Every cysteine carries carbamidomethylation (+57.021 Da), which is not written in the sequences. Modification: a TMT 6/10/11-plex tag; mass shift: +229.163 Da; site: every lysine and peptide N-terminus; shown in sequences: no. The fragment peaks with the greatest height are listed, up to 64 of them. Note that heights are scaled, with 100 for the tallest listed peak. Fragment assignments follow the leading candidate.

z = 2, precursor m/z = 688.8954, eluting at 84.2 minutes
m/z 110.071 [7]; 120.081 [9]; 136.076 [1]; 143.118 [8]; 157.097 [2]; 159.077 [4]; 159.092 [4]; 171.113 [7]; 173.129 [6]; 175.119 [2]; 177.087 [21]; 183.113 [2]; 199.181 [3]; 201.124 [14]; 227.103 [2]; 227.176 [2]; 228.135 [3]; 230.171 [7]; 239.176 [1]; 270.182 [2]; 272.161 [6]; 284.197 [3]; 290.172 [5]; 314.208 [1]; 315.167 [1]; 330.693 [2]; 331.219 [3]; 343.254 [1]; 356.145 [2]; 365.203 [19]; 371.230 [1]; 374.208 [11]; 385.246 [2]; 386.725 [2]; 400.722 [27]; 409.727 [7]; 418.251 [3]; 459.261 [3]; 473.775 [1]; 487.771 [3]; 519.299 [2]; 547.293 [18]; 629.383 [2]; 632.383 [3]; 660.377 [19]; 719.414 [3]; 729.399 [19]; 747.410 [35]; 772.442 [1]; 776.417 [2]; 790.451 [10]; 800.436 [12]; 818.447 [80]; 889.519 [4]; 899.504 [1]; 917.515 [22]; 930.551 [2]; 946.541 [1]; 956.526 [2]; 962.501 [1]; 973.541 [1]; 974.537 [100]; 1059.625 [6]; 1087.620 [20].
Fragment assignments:
143.118,internal AV-CO
157.097,internal VG
159.077,y2-H2O
171.113,internal AV
173.129,internal LS-CO
177.087,y2
183.113,internal LS-H2O
199.181,internal LL-CO
201.124,internal LS
227.176,internal LL
228.135,internal AVG
230.171,cleaved tag
270.182,internal VGL
272.161,y3-H2O
284.197,internal GLL
290.172,y3
314.208,internal LLS
315.167,internal SAVG
331.219,b1
371.230,internal LSAV
385.246,y4-H2O
418.251,b2
519.299,a3
547.293,b3
632.383,a4
660.377,b4
719.414,a5
729.399,b5-H2O
747.410,b5
790.451,a6
800.436,b6-H2O
818.447,b6
889.519,a7
899.504,b7-H2O
917.515,b7
946.541,a8
956.526,b8-H2O
974.537,b8
1059.625,a9
1087.620,b9
Peptide matches:
#1 TSELSAVGLLSA, 99%
PTMs: only the fixed ones
Chemical formula: C57[13C]4H106N13[15N]O21
Calculated mass: 1375.7762 Da
Precursor mass error: +0.1 ppm
Cleavage: one end was not made by the enzyme

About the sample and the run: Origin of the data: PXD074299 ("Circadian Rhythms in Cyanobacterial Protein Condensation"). Biological source: Synechococcus elongatus PCC 7942 = FACHB-805. Enzymatic digestion was performed using trypsin. Instrument: Orbitrap Fusion Lumos (fragmentation by HCD).